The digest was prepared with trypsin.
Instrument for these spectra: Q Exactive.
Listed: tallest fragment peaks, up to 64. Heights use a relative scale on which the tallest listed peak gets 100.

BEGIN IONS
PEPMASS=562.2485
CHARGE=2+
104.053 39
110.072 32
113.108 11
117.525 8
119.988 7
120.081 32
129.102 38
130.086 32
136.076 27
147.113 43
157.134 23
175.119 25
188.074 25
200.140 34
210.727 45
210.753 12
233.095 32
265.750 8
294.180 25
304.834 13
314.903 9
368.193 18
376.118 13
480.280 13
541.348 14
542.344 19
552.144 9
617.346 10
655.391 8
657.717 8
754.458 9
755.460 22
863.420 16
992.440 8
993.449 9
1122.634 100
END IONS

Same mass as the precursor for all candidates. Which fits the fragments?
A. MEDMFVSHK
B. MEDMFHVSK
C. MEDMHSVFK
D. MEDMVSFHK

C, peptide MEDMHSVFK. Totals of matched b and y ions: 5 for A, 5 for B, 7 for C and 5 for D.

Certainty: 99%
What each peak is:
| m/z | ion |
|---|---|
| 147.11 | y1+ |
| 294.18 | y2+ |
| 480.28 | y4+ |
| 617.35 | y5+ |
| 863.42 | y7+ |
| 992.44 | y8+ |
| 376.12 | b3+ |
| 129.10 | y1-H2O+ |
| 130.09 | y1-NH3+ |
| 233.10 | a2+ |
| 104.05 | Imm-M |
| 110.07 | Imm-H |
| 120.08 | Imm-F |
| 993.45 | y8+ isotope |